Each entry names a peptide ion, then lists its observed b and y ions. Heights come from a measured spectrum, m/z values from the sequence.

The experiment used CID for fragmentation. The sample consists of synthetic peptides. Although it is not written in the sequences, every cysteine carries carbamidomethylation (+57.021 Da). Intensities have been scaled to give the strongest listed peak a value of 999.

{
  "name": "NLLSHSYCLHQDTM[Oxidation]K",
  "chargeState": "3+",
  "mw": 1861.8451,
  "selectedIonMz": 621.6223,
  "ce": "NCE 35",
  "data": [[228.13, 82, "b2"], [283.16, 8, "b5++"], [294.15, 21, "y2"], [341.22, 122, "b3"], [388.17, 38, "y6++"], [395.20, 106, "y3"], [408.21, 5, "b7++"], [428.25, 23, "b4"], [488.22, 14, "b8++"], [510.22, 41, "y4"], [524.73, 38, "y8++"], [565.31, 55, "b5"], [606.26, 58, "y9++"], [613.29, 121, "b10++"], [638.28, 45, "y5"], [649.78, 126, "y10++"], [652.34, 12, "b6"], [677.32, 36, "b11++"], [718.31, 266, "y11++"], [734.84, 213, "b12++"], [761.82, 851, "y12++"], [775.34, 58, "y6"], [785.36, 29, "b13++"], [815.40, 7, "b7"], [818.37, 999, "y13++"], [858.88, 88, "b14++"], [874.91, 14, "y14++"], [888.42, 66, "y7"], [975.44, 22, "b8"], [1048.46, 11, "y8"], [1088.52, 31, "b9"], [1211.52, 7, "y9"], [1225.58, 3, "b10"], [1298.55, 9, "y10"]]
}

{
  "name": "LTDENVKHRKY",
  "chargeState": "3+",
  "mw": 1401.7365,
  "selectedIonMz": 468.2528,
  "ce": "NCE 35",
  "data": [[182.08, 8, "y1"], [215.14, 75, "b2"], [233.64, 2, "y3++"], [302.17, 16, "y4++"], [310.18, 3, "y2"], [330.17, 9, "b3"], [366.22, 2, "y5++"], [400.71, 5, "b7++"], [415.75, 6, "y6++"], [459.21, 28, "b4"], [472.77, 4, "y7++"], [537.30, 61, "y8++"], [547.29, 2, "b9++"], [573.25, 4, "b5"], [594.81, 999, "y9++"], [603.34, 20, "y4"], [611.34, 40, "b10++"], [672.32, 2, "b6"], [731.43, 1, "y5"], [800.41, 2, "b7"]]
}

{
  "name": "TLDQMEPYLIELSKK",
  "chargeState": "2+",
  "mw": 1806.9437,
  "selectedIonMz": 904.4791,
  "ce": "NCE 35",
  "data": [[275.21, 5, "y2"], [330.17, 35, "b3"], [362.24, 37, "y3"], [458.22, 60, "b4"], [475.32, 71, "y4"], [497.30, 12, "y8++"], [545.83, 23, "y9++"], [589.27, 78, "b5"], [604.37, 158, "y5"], [610.35, 10, "y10++"], [675.87, 32, "y11++"], [717.45, 110, "y6"], [718.31, 142, "b6"], [739.90, 275, "y12++"], [797.41, 473, "y13++"], [815.36, 14, "b7"], [830.53, 77, "y7"], [831.43, 46, "b14++"], [853.96, 49, "y14++"], [978.42, 23, "b8"], [993.60, 35, "y8"], [1090.65, 999, "y9"], [1091.51, 719, "b9"], [1204.59, 70, "b10"], [1219.69, 424, "y10"], [1333.63, 46, "b11"], [1350.73, 184, "y11"], [1446.72, 23, "b12"], [1478.79, 24, "y12"], [1533.75, 9, "b13"], [1593.82, 32, "y13"], [1661.85, 6, "b14"]]
}

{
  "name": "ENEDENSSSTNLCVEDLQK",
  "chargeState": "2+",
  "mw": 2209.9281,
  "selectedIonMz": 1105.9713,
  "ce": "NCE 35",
  "data": [[373.14, 14, "b3"], [388.26, 78, "y3"], [488.16, 43, "b4"], [503.28, 218, "y4"], [610.30, 3, "y10++"], [617.20, 48, "b5"], [632.33, 355, "y5"], [697.34, 22, "y12++"], [731.25, 416, "b6"], [731.39, 416, "y6"], [818.28, 74, "b7"], [862.39, 31, "y15++"], [891.42, 999, "y7"], [905.31, 62, "b8"], [919.91, 17, "y16++"], [984.43, 77, "y17++"], [992.34, 24, "b9"], [1004.51, 359, "y8"], [1041.45, 39, "y18++"], [1093.39, 35, "b10"], [1118.55, 268, "y9"], [1207.43, 59, "b11"], [1219.60, 309, "y10"], [1306.63, 389, "y11"], [1320.52, 221, "b12"], [1393.66, 364, "y12"], [1480.55, 303, "b13"], [1480.69, 303, "y13"], [1579.62, 83, "b14"], [1594.74, 144, "y14"], [1708.66, 52, "b15"], [1723.78, 48, "y15"], [1823.69, 31, "b16"], [1838.81, 28, "y16"], [1936.77, 25, "b17"]]
}

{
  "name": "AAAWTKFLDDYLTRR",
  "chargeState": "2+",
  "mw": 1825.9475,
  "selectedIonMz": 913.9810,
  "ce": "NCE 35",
  "data": [[331.22, 7, "y2"], [388.71, 2, "b7++"], [400.20, 42, "b4"], [432.27, 14, "y3"], [501.25, 79, "b5"], [545.35, 19, "y4"], [629.34, 45, "b6"], [663.86, 51, "y10++"], [698.35, 13, "b12++"], [708.42, 999, "y5"], [714.39, 71, "y11++"], [776.41, 192, "b7"], [807.43, 184, "y12++"], [823.44, 866, "y6"], [826.93, 64, "b14++"], [842.94, 64, "y13++"], [878.46, 108, "y14++"], [889.49, 150, "b8"], [938.47, 32, "y7"], [1004.52, 848, "b9"], [1051.55, 23, "y8"], [1119.55, 560, "b10"], [1198.62, 84, "y9"], [1282.61, 15, "b11"], [1326.72, 11, "y10"], [1395.69, 19, "b12"], [1427.76, 13, "y11"], [1496.74, 6, "b13"], [1613.84, 2, "y12"], [1652.84, 131, "b14"]]
}

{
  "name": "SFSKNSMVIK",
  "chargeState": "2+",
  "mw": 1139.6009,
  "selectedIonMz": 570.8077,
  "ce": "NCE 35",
  "data": [[235.11, 178, "b2"], [260.20, 238, "y2"], [289.17, 5, "y5++"], [322.14, 66, "b3"], [326.16, 9, "b6++"], [346.19, 6, "y6++"], [359.27, 99, "y3"], [391.68, 28, "b7++"], [410.24, 112, "y7++"], [441.21, 77, "b8++"], [450.23, 73, "b4"], [453.76, 987, "y8++"], [490.31, 82, "y4"], [497.75, 72, "b9++"], [527.29, 296, "y9++"], [564.28, 102, "b5"], [577.34, 138, "y5"], [651.31, 47, "b6"], [691.38, 999, "y6"], [782.35, 130, "b7"], [819.48, 332, "y7"], [881.42, 541, "b8"], [906.51, 993, "y8"], [994.50, 584, "b9"], [1053.58, 9, "y9"]]
}